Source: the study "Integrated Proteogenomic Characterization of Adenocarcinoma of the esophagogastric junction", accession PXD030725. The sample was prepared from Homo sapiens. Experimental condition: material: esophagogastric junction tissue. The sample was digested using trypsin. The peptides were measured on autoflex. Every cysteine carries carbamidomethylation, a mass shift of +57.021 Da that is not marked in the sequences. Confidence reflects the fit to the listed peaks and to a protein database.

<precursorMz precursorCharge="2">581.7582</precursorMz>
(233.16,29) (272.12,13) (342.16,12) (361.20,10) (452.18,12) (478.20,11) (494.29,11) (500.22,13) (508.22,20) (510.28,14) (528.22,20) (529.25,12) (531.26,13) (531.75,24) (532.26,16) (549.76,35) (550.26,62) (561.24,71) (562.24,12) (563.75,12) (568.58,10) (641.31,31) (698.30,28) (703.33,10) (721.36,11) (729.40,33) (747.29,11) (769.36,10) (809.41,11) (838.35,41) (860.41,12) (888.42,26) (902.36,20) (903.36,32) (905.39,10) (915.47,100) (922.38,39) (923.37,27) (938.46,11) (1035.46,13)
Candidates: {"FLGM[+15.9949]HPCER": "99%"}
Theoretical neutral mass: 1161.5059 Da
Bonds covered: 4 of 8
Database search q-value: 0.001
Source protein: Coatomer subunit gamma-1 (COPG1, Q9Y678)
Protein positions: 807-815
Precursor neutral mass: 1161.502 Da
Peak assignments:
* 561.24 = y4
* 549.76 = prec-CH4SO²⁺
* 233.16 = a2
* 698.30 = y5
* 902.36 = y7
* 508.22 = y8²⁺
* 272.12 = y4-H2O²⁺